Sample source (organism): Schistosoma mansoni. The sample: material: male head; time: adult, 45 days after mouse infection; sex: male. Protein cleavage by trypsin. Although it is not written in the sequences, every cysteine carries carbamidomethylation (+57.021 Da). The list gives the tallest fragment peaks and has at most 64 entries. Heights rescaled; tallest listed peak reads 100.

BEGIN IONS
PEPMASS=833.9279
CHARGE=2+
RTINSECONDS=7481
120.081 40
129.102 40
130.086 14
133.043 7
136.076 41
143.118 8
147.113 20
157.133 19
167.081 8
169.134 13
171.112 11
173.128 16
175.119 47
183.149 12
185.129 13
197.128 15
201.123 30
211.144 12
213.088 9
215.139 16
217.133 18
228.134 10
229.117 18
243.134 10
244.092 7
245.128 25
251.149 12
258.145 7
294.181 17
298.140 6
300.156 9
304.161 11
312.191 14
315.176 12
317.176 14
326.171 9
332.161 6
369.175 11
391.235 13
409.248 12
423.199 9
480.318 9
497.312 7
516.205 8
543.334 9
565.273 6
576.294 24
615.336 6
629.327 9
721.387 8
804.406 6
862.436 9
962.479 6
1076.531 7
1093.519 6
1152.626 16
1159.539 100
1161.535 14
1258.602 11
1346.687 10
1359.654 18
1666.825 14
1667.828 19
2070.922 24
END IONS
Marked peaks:
y1: 175.119
y4: 576.294
y6: 804.406
y9: 1159.539
y10: 1258.602
y11: 1359.654
b4: 409.248
b4-H2O: 391.235
internal-PLT-H2O: 294.181
internal-PLT: 312.191
internal-VPE: 326.171
imm(C(cam)): 133.043
Candidate: PPLTVPEELDQCLR
Match probability: 0.90
Modifications: only the fixed ones
Error: +1.0 ppm
Explained intensity: 28%
Cleavages seen: 6 of 13
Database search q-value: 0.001
Cleavage: one end was not made by the enzyme
Stretches of unproven order: P1-L3, P6-E8, L9-D10, Q11-L13